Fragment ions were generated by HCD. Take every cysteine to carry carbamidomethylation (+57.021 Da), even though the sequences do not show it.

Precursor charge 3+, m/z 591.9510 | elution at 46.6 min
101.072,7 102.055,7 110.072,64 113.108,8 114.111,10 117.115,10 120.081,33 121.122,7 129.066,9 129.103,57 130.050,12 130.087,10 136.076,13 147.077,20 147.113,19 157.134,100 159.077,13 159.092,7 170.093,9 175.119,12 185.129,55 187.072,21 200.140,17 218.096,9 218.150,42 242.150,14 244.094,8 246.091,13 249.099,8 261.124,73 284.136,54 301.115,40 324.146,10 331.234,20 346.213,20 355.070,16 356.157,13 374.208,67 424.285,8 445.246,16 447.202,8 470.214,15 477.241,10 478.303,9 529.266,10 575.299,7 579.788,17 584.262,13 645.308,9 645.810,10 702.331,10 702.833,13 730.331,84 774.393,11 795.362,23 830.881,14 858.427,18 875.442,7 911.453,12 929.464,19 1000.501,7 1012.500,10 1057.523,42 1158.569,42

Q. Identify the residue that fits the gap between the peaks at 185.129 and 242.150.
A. With a residue mass of 57.021, glycine (G) matches the gap of 57.021.

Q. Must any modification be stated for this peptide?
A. No, nothing to report.

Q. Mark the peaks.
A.
147.077  y1 +Q
284.136  y2 +H
470.214  y3 +W
730.331  y5 +PY
858.427  y6 +K
929.464  y7 +A
1000.501  y8 +A
1057.523  y9 +G
529.266  y9++
1158.569  y10 +T
579.788  y10++
645.308  y11++ +M
702.331  y12++ +N
795.362  y14++ +GE
830.881  y15++ +A
185.129  b2 +LA
242.150  b3 +G
129.066  y1-H2O
130.050  y1-NH3
157.134  a2
159.077  internal TG
187.072  internal GE
200.140  internal AK
218.096  internal NM-CO
244.094  internal EN
246.091  internal NM
261.124  internal PY
301.115  internal GEN
324.146  internal WH
447.202  internal PYW
575.299  internal KPYW
584.262  internal PYWH
101.072  immonium Q
102.055  immonium E
110.072  immonium H
136.076  immonium Y
159.092  immonium W
645.810  y11++ isotope
702.833  y12++ isotope

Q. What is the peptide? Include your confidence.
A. LAGENMTGAAKPYWHQ (prob. 99%)

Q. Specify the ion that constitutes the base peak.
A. The annotation at m/z 157.134 is a2, which stands for the first 2 residues (LA), charge 1+, minus CO.

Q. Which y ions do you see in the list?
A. y1, y2, y3, y5, y6, y7, y8, y9, y10, y11, y12, y14 and y15.

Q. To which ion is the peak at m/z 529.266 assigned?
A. The ion y9++ accounts for m/z 529.266: the last 9 residues (GAAKPYWHQ), charge 2+.

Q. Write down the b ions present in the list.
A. b2 and b3.